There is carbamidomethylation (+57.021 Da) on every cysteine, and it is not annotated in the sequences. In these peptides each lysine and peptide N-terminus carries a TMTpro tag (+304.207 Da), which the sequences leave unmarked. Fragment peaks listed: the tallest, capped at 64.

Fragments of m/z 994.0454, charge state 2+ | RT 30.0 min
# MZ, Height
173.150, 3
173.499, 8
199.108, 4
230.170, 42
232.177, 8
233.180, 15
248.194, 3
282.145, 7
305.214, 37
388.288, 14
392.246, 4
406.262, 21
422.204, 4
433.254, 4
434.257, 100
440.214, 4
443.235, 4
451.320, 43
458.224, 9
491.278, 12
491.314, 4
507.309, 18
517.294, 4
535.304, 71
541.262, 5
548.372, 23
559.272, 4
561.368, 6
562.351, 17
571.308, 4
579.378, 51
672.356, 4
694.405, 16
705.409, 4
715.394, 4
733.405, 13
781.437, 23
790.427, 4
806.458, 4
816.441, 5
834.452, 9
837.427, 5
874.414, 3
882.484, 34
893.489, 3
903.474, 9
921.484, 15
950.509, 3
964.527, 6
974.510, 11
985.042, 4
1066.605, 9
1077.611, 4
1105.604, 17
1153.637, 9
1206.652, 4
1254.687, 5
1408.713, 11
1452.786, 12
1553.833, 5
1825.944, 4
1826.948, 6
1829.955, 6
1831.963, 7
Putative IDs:
1) ETPTTSAITSDQK (very strong, 99%)
Intensity explained: 74% | Source protein: Protein FAM234B (Fam234b, D3ZWJ9) | Position in protein: 481-493
Fragment annotation: 434.26 [b1] | 535.30 [b2] | 579.38 [y2] | 451.32 [y1] | 305.21 [whole tag] | 882.48 [y5] | 781.44 [y4] | 406.26 [a1] | 507.31 [a2] | 1105.60 [b8] | 562.35 [y2-NH3] | 694.41 [y3] | 921.48 [b6] | 733.41 [b4] | 1452.79 [y11] | 974.51 [b7-H2O] | 1408.71 [b11] | 1153.64 [y8] | 903.47 [b6-H2O] | 1066.61 [y7] | 834.45 [b5] | 458.22 [int PTTSA] | 561.37 [y2-H2O] | 816.44 [b5-H2O] | 1254.69 [y9] | 1553.83 [y12] | 517.29 [b2-H2O] | 985.04 [p-H2O++] | 1206.65 [b9] | 571.31 [int PTTSAI] | 199.11 [int TP] | 806.46 [a5] | 705.41 [a4] | 715.39 [b4-H2O] | 1077.61 [a8] | 893.49 [a6]

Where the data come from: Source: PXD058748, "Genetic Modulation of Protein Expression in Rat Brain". The sample was prepared from Rattus norvegicus. Enzyme used for proteolysis: trypsin. The peptide ions were fragmented by HCD; the mass spectrometer was Orbitrap Fusion.